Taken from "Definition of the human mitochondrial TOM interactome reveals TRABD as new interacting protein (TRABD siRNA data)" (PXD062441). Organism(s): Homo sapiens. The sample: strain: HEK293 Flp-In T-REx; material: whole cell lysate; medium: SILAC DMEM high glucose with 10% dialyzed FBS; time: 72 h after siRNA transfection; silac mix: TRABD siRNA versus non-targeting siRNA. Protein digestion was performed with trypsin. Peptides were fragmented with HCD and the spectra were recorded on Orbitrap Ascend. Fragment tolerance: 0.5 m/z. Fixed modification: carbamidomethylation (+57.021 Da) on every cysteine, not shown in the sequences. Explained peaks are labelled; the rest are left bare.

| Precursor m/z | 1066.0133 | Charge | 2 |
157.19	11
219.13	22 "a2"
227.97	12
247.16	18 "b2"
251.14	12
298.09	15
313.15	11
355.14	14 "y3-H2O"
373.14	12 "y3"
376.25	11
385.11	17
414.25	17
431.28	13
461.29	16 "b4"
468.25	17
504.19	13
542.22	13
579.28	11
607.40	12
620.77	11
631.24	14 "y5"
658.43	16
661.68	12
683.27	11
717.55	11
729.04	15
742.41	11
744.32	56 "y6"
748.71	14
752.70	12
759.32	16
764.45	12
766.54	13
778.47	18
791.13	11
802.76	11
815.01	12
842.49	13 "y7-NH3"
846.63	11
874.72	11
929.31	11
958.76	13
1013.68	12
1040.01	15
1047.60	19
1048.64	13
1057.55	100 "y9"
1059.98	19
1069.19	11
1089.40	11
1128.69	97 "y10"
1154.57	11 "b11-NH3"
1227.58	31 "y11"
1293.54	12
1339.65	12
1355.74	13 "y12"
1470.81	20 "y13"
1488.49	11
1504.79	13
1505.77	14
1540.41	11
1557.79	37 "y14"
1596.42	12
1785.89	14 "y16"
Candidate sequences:
#1 FVVDLSDQVAPTDIEEGMR(+10.01) (99%)
Error: -2.7 ppm | Bonds covered: 12 of 18 | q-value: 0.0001 | Taxon: Homo sapiens | Measured neutral mass: 2130.012 Da | Order taken from the database: F1-V2, P11-D13, G17-R19